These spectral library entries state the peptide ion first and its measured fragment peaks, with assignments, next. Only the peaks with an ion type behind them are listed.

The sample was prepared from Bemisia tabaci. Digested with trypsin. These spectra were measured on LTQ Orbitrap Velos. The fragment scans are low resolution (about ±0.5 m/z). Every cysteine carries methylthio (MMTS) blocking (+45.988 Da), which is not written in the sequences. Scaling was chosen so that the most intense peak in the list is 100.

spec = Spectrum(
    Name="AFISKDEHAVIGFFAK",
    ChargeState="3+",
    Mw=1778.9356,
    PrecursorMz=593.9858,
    peaks=[(464.81,18,"b8²⁺"),(500.37,33,"b9²⁺"),(521.35,41,"y14³⁺"),(545.30,33,"b15³⁺"),(559.81,40,"y10²⁺"),(569.32,19,"y5"),(662.36,27,"b6"),(681.45,9,"y12²⁺"),(682.38,28,"y6"),(725.02,59,"y13²⁺"),(781.51,100,"y7"),(782.41,19,"y7 13C")]
)
Probability correct: 0.99